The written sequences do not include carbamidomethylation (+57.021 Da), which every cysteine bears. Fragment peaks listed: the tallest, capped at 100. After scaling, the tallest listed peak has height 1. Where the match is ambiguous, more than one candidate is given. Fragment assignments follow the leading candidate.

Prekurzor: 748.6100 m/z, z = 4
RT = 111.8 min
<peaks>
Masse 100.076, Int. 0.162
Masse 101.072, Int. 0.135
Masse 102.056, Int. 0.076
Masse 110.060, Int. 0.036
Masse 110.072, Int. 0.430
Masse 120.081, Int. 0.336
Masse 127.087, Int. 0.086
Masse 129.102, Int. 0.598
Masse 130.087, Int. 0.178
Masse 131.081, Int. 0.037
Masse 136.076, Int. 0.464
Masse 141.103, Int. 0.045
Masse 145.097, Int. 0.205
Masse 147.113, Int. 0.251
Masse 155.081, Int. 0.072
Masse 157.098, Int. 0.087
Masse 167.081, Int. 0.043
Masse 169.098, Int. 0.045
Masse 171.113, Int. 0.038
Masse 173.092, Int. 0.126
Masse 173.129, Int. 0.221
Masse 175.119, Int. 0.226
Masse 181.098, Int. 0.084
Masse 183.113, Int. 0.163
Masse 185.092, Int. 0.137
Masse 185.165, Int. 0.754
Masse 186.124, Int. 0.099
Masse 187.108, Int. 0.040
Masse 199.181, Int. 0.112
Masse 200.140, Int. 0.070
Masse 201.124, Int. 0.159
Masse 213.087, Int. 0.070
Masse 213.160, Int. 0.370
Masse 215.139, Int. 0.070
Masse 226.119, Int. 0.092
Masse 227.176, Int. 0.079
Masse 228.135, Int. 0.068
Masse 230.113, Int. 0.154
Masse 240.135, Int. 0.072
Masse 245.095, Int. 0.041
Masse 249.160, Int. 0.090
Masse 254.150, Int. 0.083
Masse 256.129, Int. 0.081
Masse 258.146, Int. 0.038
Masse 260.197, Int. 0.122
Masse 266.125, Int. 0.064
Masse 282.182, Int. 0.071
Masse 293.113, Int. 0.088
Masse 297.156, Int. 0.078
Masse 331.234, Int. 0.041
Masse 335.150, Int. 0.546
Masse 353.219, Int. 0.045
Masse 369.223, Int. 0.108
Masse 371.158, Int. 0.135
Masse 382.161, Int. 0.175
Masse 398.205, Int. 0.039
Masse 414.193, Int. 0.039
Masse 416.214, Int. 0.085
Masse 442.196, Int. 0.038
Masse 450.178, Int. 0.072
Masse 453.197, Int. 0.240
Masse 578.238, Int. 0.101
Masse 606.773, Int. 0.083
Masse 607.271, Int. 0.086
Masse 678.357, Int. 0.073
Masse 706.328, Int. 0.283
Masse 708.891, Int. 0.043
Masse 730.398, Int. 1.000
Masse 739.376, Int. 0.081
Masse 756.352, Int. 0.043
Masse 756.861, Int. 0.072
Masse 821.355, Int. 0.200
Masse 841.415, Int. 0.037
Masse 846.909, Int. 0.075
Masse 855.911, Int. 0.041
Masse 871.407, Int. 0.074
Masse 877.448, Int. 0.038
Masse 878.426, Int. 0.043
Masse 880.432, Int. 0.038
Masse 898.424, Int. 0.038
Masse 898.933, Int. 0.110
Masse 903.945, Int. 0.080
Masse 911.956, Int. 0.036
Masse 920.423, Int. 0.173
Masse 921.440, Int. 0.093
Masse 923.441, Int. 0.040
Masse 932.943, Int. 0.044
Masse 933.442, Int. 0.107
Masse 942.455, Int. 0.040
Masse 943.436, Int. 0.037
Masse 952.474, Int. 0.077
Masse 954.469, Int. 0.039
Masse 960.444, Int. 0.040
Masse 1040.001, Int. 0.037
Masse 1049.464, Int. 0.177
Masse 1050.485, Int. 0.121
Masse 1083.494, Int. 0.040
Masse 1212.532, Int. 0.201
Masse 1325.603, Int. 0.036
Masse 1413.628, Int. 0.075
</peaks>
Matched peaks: 175.119 [y1 +R], 335.150 [y2 +C], 450.178 [y3 +D], 578.238 [y4 +Q], 706.328 [y5 +K], 821.355 [y6 +D], 920.423 [y7 +V], 1049.464 [y8 +E], 1212.532 [y9 +Y], 606.773 [y9^2], 1325.603 [y10 +I], 756.352 [y12^2 +VS], 1083.494 [y18-NH3^2], 416.214 [internal NSIT], 101.072 [immonium Q], 102.056 [immonium E], 110.072 [immonium H], 136.076 [immonium Y], 607.271 [y9^2 isotope], 756.861 [y12^2 isotope]
Rank 1: (carb)-TALETLHQNSITQVSIYEVDKQDCR
Probability correct: 90%
Alternatives: nothing close
Modified residues: carbamylation on the N-terminus
Chemical formula: C125H203N37O46S
Calculated monoisotopic mass: 2990.4404 Da
Source protein: Actin-related protein 2/3 complex subunit 1A (ARPC1A, Q92747)
Species: Homo sapiens
Order not fixed by the main ion series: T1-Q13, V14-S15

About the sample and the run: The biological material was derived from Homo sapiens. Sample details: material: primary fibroblasts; treatment: interleukin 1-beta; extract: cytoplasmic fraction; method: Q Exactive, data-dependent, label-free. Acquired with HCD fragmentation.